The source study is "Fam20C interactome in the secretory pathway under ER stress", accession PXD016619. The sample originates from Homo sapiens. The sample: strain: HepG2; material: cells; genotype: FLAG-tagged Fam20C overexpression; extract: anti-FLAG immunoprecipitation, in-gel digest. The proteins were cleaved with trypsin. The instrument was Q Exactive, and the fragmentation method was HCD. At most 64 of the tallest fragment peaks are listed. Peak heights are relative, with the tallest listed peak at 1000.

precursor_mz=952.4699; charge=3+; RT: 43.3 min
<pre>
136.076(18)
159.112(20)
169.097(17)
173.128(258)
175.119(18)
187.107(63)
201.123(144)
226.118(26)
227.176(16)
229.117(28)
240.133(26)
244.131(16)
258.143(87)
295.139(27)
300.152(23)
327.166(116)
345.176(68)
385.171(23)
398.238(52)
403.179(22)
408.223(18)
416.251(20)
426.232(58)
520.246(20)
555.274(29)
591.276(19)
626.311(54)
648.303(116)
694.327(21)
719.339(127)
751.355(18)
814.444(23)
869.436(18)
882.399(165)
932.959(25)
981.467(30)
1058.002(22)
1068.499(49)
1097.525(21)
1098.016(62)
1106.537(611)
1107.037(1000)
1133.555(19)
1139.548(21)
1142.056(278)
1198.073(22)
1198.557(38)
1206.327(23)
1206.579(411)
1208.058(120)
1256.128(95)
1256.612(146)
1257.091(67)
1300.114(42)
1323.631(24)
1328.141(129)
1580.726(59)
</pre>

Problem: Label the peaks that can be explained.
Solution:
- 136.08: imm Y
- 159.11: internal-SV-CO
- 169.10: internal-AP
- 173.13: a2
- 175.12: y1
- 187.11: internal-SV
- 201.12: b2
- 229.12: internal-VQ[Deamidated]
- 240.13: b3-H2O
- 258.14: b3
- 300.15: internal-VQ[Deamidated]A
- 327.17: b4-H2O
- 345.18: b4
- 385.17: internal-Q[Deamidated]APS
- 426.23: b5-H2O
- 520.25: y6
- 555.27: b6-H2O
- 591.28: y7
- 626.31: b7-H2O
- 648.30: y8
- 719.34: y9
- 882.40: y10
- 932.96: y21²⁺
- 981.47: y11
- 1058.00: y23²⁺
- 1068.50: y12
- 1097.53: y24-H2O²⁺
- 1098.02: y24-NH3²⁺
- 1106.54: y24²⁺
- 1107.04: y24²⁺ iso1
- 1133.56: y25-NH3²⁺
- 1139.55: y13
- 1142.06: y25²⁺
- 1198.07: y26-NH3²⁺
- 1206.58: y26²⁺
- 1256.13: y27²⁺
- 1328.14: y29²⁺

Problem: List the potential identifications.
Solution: SLGSVQ[Deamidated]APSYGARPVSSAASVYAGAGGSGSR, confident

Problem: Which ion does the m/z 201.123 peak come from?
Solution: m/z 201.123 represents b2, namely the first 2 residues (SL), charge 1+.

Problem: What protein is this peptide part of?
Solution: Keratin, type I cytoskeletal 18 (KRT18, P05783), residues 15 to 45.